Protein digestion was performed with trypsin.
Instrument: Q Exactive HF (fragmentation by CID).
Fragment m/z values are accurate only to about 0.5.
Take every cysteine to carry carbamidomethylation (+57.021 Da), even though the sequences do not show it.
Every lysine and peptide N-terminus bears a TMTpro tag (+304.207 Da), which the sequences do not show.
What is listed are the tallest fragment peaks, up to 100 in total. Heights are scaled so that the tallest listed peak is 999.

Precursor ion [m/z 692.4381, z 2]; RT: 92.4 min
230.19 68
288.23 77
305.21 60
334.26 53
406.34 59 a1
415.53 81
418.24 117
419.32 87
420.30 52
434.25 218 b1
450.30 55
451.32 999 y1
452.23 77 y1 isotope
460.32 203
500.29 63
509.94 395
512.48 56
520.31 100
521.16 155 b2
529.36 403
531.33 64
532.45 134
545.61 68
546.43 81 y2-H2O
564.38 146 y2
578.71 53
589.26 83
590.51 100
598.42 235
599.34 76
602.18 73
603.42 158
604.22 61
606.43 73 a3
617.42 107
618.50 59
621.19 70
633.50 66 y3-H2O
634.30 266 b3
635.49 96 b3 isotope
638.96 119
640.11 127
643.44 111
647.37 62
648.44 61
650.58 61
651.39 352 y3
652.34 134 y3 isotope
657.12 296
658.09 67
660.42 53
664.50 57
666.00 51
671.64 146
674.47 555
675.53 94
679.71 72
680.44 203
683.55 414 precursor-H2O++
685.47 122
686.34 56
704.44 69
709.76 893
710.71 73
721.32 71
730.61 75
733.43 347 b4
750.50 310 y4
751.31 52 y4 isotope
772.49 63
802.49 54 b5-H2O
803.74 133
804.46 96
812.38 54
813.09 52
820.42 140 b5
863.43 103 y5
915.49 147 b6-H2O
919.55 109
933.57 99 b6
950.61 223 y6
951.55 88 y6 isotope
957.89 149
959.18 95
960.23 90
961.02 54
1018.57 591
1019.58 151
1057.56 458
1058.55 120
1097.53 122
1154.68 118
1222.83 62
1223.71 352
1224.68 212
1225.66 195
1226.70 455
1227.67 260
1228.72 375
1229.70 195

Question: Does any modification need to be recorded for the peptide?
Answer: No.

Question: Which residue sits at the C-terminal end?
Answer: The residue is lysine (K).

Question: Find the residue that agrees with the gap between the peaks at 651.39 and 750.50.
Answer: The difference is 99.11, which corresponds to valine (V), residue mass 99.07.

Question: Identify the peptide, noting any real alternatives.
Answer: ESIVSLK
Probability correct: 0.99